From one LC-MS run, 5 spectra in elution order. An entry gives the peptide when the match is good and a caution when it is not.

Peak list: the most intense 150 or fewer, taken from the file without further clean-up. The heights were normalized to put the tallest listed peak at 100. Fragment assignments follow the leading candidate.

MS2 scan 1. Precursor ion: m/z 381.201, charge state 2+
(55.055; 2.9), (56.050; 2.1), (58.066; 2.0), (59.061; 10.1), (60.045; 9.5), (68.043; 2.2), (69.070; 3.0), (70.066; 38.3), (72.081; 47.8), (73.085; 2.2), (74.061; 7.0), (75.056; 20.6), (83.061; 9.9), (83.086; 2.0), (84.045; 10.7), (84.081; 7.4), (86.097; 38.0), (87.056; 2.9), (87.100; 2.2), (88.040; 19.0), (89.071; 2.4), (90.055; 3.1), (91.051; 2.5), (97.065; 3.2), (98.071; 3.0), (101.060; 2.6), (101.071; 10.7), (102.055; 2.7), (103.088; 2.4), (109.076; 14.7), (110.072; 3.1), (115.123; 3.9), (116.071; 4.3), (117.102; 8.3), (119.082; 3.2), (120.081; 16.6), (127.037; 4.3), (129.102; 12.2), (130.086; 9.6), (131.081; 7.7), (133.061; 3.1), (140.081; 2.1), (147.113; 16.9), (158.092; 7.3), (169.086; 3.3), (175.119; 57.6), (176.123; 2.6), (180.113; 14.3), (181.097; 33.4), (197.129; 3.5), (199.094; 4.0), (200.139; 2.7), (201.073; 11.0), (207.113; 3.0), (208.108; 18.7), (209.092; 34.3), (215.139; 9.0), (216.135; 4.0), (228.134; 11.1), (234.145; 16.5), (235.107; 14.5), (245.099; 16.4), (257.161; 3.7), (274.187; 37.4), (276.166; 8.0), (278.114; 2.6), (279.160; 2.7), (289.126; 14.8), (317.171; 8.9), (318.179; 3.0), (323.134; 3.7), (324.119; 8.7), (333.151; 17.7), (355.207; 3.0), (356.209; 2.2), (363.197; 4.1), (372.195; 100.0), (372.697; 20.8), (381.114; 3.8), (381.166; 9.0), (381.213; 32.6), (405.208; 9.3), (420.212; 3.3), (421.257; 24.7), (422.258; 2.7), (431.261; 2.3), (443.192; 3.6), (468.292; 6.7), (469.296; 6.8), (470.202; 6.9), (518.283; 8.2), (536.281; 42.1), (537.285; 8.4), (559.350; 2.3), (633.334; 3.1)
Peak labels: -
Peptide candidates: unknown

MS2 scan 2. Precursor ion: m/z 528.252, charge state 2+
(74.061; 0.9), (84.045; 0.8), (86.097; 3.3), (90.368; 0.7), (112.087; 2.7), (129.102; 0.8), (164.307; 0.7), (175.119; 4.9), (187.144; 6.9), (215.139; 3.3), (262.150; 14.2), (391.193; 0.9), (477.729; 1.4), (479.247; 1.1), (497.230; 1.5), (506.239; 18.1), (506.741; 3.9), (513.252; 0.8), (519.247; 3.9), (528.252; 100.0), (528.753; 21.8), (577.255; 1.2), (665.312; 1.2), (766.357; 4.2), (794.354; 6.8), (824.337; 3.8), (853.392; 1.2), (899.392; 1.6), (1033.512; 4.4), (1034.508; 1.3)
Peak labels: -
Peptide candidates: not identified

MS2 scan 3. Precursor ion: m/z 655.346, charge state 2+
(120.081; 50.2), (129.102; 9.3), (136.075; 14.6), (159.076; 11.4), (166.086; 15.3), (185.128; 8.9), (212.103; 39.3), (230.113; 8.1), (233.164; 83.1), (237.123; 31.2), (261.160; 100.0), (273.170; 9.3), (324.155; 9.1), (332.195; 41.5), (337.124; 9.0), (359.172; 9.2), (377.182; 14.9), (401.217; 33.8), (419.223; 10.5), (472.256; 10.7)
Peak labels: -
Peptide candidates: no peptide assigned

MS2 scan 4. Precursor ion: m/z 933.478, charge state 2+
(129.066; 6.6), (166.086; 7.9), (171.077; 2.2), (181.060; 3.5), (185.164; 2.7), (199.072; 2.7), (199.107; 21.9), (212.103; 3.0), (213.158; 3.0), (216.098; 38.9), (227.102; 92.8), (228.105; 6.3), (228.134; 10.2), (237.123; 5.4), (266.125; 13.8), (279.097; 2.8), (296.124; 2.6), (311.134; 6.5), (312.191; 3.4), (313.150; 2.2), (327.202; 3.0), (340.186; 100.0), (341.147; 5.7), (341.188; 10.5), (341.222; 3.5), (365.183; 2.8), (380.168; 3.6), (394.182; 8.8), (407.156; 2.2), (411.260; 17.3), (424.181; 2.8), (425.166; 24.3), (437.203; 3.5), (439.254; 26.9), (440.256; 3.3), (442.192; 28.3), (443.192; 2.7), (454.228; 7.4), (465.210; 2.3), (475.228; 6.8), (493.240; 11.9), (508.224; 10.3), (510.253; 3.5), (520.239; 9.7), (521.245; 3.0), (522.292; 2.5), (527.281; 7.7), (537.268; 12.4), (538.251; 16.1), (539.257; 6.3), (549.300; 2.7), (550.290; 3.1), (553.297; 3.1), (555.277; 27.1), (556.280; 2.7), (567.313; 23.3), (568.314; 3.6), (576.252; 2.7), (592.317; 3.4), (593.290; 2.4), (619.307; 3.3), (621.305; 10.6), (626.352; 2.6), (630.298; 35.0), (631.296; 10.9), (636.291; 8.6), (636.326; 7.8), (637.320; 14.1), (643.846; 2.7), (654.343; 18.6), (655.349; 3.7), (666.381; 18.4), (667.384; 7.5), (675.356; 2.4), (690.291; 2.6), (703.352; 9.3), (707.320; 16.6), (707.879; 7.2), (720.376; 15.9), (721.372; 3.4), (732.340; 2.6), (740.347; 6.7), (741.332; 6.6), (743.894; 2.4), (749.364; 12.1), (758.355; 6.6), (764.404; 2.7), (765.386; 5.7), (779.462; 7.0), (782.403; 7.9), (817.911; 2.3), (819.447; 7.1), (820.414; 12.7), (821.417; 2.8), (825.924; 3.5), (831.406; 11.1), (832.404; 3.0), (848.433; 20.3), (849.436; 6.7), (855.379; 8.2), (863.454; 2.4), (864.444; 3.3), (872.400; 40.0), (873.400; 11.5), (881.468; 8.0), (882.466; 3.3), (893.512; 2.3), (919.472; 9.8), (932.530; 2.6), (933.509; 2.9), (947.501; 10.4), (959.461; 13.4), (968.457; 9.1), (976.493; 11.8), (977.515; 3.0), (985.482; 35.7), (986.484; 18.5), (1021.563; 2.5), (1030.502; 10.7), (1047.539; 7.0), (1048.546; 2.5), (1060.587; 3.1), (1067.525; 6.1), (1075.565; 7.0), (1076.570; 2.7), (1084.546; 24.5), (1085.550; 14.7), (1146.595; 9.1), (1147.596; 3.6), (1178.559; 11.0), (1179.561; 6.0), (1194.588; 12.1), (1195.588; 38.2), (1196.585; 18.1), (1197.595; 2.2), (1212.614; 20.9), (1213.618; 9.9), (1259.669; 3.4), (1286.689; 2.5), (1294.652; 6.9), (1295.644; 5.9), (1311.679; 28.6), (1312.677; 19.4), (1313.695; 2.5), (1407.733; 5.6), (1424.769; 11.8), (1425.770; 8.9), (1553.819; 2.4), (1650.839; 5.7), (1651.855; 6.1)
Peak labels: -
Peptide candidates: no peptide assigned

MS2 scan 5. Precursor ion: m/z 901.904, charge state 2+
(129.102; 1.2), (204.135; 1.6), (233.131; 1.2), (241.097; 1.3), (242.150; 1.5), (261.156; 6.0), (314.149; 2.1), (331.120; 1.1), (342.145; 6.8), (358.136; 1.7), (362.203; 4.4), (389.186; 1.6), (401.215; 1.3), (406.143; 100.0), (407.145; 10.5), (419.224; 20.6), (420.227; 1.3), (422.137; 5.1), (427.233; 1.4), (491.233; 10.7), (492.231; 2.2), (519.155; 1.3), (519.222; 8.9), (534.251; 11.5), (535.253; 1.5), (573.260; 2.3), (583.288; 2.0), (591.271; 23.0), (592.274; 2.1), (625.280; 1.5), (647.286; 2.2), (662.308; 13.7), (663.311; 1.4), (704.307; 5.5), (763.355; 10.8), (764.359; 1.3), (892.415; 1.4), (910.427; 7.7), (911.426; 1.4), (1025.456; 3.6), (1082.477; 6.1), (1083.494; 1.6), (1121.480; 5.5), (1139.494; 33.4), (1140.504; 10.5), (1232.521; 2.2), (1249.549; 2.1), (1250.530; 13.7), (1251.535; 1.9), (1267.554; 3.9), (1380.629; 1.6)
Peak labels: -
Peptide candidates: unassigned

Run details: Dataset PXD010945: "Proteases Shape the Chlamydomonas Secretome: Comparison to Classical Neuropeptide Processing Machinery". The sample derives from Chlamydomonas reinhardtii. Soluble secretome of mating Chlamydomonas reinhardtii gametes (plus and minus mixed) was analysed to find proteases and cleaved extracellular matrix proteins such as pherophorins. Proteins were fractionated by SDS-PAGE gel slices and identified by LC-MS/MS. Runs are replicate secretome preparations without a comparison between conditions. Conditions of this sample: material: soluble secretome of mating gametes; extract: SDS-PAGE gel slice, tryptic digest. Protease used: trypsin. Source instrument: Orbitrap Fusion.